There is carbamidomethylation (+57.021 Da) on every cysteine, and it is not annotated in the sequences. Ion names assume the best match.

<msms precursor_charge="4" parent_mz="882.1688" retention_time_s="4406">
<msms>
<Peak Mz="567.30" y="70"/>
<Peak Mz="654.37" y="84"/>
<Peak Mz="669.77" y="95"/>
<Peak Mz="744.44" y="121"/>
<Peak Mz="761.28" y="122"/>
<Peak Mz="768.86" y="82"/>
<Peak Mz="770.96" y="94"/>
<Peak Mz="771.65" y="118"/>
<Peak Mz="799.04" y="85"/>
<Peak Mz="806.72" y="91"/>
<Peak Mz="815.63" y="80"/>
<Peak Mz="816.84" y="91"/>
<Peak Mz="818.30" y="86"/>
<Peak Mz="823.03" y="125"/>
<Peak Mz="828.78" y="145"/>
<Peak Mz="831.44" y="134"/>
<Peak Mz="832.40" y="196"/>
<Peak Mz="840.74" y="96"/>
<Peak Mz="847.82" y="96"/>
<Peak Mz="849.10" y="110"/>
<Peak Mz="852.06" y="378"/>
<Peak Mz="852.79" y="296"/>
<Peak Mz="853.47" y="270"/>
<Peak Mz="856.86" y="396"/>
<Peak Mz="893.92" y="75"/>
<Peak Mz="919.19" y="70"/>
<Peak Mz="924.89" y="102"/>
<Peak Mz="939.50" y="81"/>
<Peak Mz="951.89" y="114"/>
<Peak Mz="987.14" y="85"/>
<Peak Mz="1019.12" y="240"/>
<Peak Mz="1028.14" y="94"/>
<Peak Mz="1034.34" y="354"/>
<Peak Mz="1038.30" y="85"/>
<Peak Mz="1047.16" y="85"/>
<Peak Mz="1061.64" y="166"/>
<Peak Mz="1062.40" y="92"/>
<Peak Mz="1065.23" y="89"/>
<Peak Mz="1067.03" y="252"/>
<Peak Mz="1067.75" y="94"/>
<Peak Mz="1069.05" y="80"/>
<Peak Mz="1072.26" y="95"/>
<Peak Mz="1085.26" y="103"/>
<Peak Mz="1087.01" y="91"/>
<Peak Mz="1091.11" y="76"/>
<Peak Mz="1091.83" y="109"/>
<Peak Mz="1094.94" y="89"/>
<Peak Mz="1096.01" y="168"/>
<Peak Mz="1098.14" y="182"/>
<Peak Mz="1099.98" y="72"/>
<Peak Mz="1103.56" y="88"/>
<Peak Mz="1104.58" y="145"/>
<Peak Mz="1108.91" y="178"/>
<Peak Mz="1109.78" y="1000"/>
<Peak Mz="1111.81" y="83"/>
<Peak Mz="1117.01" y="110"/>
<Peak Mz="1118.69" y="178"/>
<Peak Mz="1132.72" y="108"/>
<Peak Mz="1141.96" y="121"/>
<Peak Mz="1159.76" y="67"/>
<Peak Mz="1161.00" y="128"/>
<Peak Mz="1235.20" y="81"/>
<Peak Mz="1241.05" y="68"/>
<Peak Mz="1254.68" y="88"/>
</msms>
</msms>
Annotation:
- 823.03: b15(2+)
- 1099.98: b21-H2O(2+)
Ranked matches:
  FNNLFGKTGTYNVSTPEATSSSLENSSSASSLLN[Deamidated], unlikely, 20%
  FNNLFGKTGTYNVSTPEATSSSLEN[Deamidated]SSSASSLLN, unlikely, 10%
The site of the modification is ambiguous.
Observed mass: 3524.646 Da

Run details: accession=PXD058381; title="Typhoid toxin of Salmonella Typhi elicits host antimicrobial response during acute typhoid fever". Source species: Homo sapiens. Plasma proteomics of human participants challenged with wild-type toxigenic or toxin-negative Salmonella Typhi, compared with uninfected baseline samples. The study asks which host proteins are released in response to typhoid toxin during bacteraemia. Plasma immunodepleted of 14 abundant proteins (MARS-14), acetone precipitated, S-Trap trypsin digestion; nanoLC (125 min gradient, C18) on Orbitrap Elite, label-free quantification with MaxQuant. Experimental condition: material: blood plasma, immunodepleted of 14 abundant proteins. Cleaved with trypsin. Setup: LTQ Orbitrap Elite, CID. Fragments were measured at unit resolution, so match them within 0.5 m/z.